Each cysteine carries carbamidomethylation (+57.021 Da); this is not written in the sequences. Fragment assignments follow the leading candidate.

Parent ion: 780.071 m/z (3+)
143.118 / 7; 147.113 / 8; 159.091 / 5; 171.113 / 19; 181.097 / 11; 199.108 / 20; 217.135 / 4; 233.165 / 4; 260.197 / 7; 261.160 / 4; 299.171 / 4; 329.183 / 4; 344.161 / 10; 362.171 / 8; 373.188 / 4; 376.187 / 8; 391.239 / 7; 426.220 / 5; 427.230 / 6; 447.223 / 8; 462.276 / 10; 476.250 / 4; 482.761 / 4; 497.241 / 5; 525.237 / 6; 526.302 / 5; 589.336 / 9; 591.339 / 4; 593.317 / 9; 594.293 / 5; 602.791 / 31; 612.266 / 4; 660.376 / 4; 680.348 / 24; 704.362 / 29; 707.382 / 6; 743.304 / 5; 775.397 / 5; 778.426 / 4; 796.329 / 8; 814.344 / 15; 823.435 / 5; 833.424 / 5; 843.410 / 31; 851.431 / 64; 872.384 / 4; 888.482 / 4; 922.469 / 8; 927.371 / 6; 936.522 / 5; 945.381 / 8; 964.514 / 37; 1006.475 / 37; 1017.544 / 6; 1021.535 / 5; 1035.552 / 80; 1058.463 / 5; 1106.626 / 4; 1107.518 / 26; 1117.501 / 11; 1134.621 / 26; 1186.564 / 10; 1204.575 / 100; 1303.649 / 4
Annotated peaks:
y10: 1204.58
b9: 1035.55
b7: 851.43
b8: 964.51
y8: 1006.48
y10(2+): 602.79
y7: 843.41
b6: 704.36
b10: 1134.62
y9: 1107.52
y6: 680.35
int PT: 199.11
int AV: 171.11
int PT-18: 181.10
y10-18: 1186.56
y4: 462.28
int PTY-18: 344.16
b5: 589.34
y5: 593.32
int AFLD: 447.22
int FLD: 376.19
y1: 147.11
int PTY: 362.17
y2: 260.20
y3: 391.24
int AV-28: 143.12
int PTYY: 525.24
b9-18: 1017.54
a8: 936.52
b7(2+): 426.22
a7: 823.44
b7-18: 833.42
int PTYYSM: 743.30
b4: 476.25
b8(2+): 482.76
b3: 329.18
y11: 1303.65
int PTYYS: 612.27
a10: 1106.63
int FL-28: 233.17
int FL: 261.16
ID: KEAFLDFLAVPTYYSMAMLK (99%)
Modified residues: none; Elemental formula: C111H168N22O29S2; Theoretical neutral mass: 2337.1789 Da; Matched intensity: 84%; Bond coverage: 17 of 19; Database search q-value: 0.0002; Order taken from the database: K1-A3

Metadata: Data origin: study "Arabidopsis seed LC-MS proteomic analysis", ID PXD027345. Organism(s): Arabidopsis thaliana. Sample details: strain: Columbia-0; material: germinating seeds; genotype: wild type; extract: total protein, chloroform/methanol precipitation, tryptic digest. The protease here was trypsin. Data were collected with HCD fragmentation on Q Exactive HF.